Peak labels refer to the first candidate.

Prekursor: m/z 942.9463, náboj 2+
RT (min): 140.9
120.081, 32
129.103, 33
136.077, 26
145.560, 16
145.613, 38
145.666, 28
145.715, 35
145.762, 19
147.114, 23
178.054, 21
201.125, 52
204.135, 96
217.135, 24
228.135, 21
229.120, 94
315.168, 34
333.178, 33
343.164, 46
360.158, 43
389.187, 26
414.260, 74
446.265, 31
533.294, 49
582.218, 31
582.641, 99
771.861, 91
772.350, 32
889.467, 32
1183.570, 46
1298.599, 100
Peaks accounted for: 147.114 = y1 +K; 204.135 = y2 +G; 333.178 = y3 +E; 446.265 = y4 +L; 533.294 = y5 +S; 889.467 = y8 +ENI; 1183.570 = y10 +FM(ox); 1298.599 = y11 +D; 771.861 = y13++ +PF; 229.120 = b2 +VE; 343.164 = b3 +N; 129.103 = y1-H2O; 201.125 = a2; 315.168 = a3; 228.135 = internal NI; 360.158 = internal PFD; 120.081 = Imm-F
Candidates, best first: {"VENPFDFM(ox)ENISLEGK": "99%"}
Modified residues: oxidation on M8
Elemental formula: C83H125N19O29S
Calculated monoisotopic mass: 1883.8611 Da
Share of listed intensity explained: 65%
Cleavages seen: 10 of 15
Source protein: Ribonucleoside-diphosphate reductase subunit M2 (RRM2, P31350)
Residues: 343-358
Protein's organism: Homo sapiens
Order taken from the database: V1-E2, P4-F5, F7-M8, E9-I11

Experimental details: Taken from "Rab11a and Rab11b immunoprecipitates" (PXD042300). Taxonomy: Homo sapiens. Sample details: strain: HEK293T; material: cell lysate immunoprecipitate; genotype: transient overexpression of 3xFLAG-RAB11B; treatment: pull-down bait: FLAG-RAB11B; extract: anti-FLAG M2 immunoprecipitate, SDS-PAGE in-gel trypsin digest. The protein sample was treated with trypsin for digestion. Peptides were fragmented with HCD and the spectra were recorded on Q Exactive HF.